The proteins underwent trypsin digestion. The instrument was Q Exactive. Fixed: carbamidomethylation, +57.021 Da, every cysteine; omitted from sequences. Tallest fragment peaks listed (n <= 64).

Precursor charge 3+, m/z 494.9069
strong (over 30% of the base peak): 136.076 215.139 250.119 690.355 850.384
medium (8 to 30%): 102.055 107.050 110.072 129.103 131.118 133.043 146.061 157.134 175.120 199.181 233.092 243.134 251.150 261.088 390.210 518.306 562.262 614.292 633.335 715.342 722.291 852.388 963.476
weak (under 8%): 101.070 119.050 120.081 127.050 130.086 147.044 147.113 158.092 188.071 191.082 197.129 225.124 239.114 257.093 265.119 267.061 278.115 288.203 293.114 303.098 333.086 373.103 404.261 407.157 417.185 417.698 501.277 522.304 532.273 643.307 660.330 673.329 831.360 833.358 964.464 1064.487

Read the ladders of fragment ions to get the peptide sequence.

With a charge of 3+, the precursor at m/z 494.9069 amounts to 1481.699 Da as a neutral molecule.

y series (read from the C-terminus; start 19.018, water plus a proton):
y1 147.113: +128.095 = K
y3 404.261: +257.148 = possibly E + K, or R + T
y4 518.306: +114.045 = N
y6 690.355: +172.049 = possibly D + G
y8 963.476: +273.121 = possibly C(+57.02) + L/I, or S + W
Delta mass, final y ion to intact peptide (MH+): 519.23 = a gap, not read here

From a start of one proton (1.007), the b ions read from the N-terminal end:
b2 278.115: +277.108 = possibly N + Y
b3 407.157: +129.042 = E
b5 633.335: +226.178 = possibly L/I + L/I
b7 850.384: +217.049 = possibly C(+57.02) + G

Given the precursor mass, the b ion at 407.157 and the y ion at 963.476 break bonds that are 113.08 apart: L/I
Given the precursor mass, the b ion at 633.335 and the y ion at 963.476 break bonds that are 113.10 apart: L/I
Given the precursor mass, the b ion at 633.335 and the y ion at 690.355 break bonds that are 160.02 apart: C(+57.02)
Given the precursor mass, the b ion at 850.384 and the y ion at 690.355 break bonds that are 57.03 apart: G
Given the precursor mass, the b ion at 850.384 and the y ion at 518.306 break bonds that are 115.02 apart: D

These steps get as far as <277.108>ELLCGDN<257.148>K, leaving the gaps open. I and L are not distinguished.

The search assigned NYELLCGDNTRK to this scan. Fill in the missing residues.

277.108 = NY (calculated 277.106)
257.148 = TR (calculated 257.149)
Peptide mass: 1481.693 Da (calculated).

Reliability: 0.99
Assigned peaks: imm E = 102.055; y1-H2O = 129.103; y1-NH3 = 130.086; imm C(cam) = 133.043; imm Y = 136.076; y1 = 147.113; EL-CO internal = 215.139; EL-H2O internal = 225.124; EL internal = 243.134; a2 = 250.119; b2-NH3 = 261.088; YE-CO internal = 265.119; b2 = 278.115; YE internal = 293.114; CGD internal = 333.086; y3 = 404.261; b3 = 407.157; y7-NH3(2+) = 417.185; y4-NH3 = 501.277; y4 = 518.306; b5 = 633.335; y6-NH3 = 673.329; y6 = 690.355; b7-NH3 = 833.358; b7 = 850.384; y8 = 963.476